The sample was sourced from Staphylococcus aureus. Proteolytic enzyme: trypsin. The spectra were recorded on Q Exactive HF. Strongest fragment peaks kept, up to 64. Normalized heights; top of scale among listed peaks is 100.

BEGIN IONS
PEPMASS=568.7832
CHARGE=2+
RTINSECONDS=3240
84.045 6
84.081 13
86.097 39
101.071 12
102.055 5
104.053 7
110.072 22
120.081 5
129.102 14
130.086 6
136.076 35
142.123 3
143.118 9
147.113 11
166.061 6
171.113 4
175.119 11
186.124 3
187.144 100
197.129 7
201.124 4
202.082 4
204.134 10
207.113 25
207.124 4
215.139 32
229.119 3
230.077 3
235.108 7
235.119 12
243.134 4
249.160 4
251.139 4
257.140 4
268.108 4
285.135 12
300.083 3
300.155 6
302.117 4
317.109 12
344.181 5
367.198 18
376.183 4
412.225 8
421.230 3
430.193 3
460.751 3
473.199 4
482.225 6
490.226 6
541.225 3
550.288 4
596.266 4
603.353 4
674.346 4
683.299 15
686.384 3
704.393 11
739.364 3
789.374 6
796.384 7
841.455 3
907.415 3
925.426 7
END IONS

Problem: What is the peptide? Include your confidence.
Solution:
#1 AYIDAINNDK - 99%

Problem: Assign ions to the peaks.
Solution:
86.097,imm L/I
136.076,imm Y
207.113,a2
129.102,y1-H2O
84.081,imm K-NH3
147.113,y1
235.108,b2
130.086,y1-NH3
300.155,internal IDA
789.374,y7
490.226,y4
674.346,y6
376.183,y3
473.199,y4-NH3

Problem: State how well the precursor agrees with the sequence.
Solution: The theoretical m/z is 568.7828, which gives an error of +0.8 ppm.

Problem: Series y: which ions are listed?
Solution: y1, y3, y4, y6 and y7.

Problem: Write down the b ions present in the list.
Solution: b2.

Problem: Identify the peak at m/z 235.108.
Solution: Ion: b2. m/z: 235.108. Corresponds to the first 2 residues (AY), charge 1+.